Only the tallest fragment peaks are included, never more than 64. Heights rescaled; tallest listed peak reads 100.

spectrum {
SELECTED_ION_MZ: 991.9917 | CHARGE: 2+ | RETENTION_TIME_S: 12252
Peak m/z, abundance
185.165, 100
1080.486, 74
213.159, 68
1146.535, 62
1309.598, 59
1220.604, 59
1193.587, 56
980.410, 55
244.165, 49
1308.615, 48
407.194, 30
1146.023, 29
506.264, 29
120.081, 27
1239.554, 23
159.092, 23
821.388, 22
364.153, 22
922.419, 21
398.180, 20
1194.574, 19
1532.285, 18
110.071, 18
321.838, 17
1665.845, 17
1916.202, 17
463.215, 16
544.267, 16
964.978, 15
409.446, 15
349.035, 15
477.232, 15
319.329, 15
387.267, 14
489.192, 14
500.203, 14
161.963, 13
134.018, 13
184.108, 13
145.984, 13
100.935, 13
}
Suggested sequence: VIFDTVDLSATWEVMEK
Match confidence: secure
PTMs: none; Chemical formula: C90H139N19O29S; Monoisotopic mass: 1981.9707 Da; Error: -0.9 ppm; From protein: Aldo-keto reductase family 1 member C4 (AKR1C4, P17516); Protein positions: 137-153; Measured neutral mass: 1981.969 Da; Order not shown by the fragments: V1-I2, F3-V6, S9-A10, W12-E13, M15-K17
Assignments: 120.081: immonium F | 159.092: immonium W | 185.165: a2 | 213.159: b2 | 364.153: internal-FDT | 407.194: y3 | 463.215: internal-FDTV | 477.232: internal-IFDT | 506.264: y4 | 821.388: y6 | 922.419: y7 | 1080.486: y9 | 1193.587: y10 | 1308.615: y11

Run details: The sample material stems from Homo sapiens. Sample conditions: method: Q Exactive, LC-MS/MS. Enzyme used for proteolysis: trypsin. Fragmentation | HCD.